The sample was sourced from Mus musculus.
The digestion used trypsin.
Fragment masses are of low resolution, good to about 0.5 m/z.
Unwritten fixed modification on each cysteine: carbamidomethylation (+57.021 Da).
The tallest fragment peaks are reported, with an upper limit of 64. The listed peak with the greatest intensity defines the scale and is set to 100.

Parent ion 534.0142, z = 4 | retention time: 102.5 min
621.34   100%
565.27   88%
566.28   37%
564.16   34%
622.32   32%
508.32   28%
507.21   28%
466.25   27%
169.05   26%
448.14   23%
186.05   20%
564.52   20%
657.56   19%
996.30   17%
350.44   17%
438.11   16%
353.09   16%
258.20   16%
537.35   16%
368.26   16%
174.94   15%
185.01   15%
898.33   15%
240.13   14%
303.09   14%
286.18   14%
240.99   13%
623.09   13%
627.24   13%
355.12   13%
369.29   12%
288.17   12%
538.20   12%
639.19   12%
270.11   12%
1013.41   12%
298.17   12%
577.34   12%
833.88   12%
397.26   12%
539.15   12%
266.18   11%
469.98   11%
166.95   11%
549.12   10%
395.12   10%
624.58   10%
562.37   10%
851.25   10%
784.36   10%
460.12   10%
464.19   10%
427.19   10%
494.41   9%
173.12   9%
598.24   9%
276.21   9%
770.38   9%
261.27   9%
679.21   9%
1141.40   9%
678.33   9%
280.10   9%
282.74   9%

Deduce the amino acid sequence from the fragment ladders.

The uncharged mass of the precursor at m/z 534.0142 (4+) is 2132.028 Da.

Here is the y series, read from the C-terminus and starting from water plus a proton (19.018):
y1 174.94: +155.92 = R
y2 303.09: +128.15 = K/Q
y4 507.21: +204.12 = perhaps F + G, or G + M(+15.99) (order unknown)
y5 564.16: +56.95 = G
y6 621.34: +57.18 = G
y7 784.36: +163.02 = Y
y8 898.33: +113.97 = N
y9 1013.41: +115.08 = D
y10 1141.40: +127.99 = K/Q
Spacing between the final y ion and MH+: 991.63 = a stretch of undetermined residues

b ions: N-terminus first, starting mass one proton (1.007):
b2 169.05: +168.04 = perhaps A + P (order unknown)
b3 266.18: +97.13 = P
b4 353.09: +86.91 = S
b5 466.25: +113.16 = L/I
b6 565.27: +99.02 = V
b7 678.33: +113.06 = L/I

Joining the ladders at b 678.33 and y 1141.40: 314.31 = perhaps K/Q + W (order unknown)

Together the steps give (168.04 Da)PSLVL(314.31 Da)(K/Q)DNYGG(204.12 Da)(K/Q)R, with each open stretch written as its mass. L is written for L/I.

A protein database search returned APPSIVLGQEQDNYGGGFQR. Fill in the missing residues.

168.04 = AP (calculated 168.090)
314.31 = GQE (calculated 314.123)
204.12 = GF (calculated 204.090)
The whole peptide comes to 2132.029 Da, against 2132.028 measured.

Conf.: 0.99
Annotated peaks: 169.05 = b2; 174.94 = y1; 266.18 = b3; 282.74 = y5++; 303.09 = y2; 353.09 = b4; 466.25 = b5; 507.21 = y4; 564.16 = y5; 565.27 = b6; 566.28 = b6 isotope; 621.34 = y6; 622.32 = y6 isotope; 678.33 = b7; 784.36 = y7; 898.33 = y8; 1013.41 = y9; 1141.40 = y10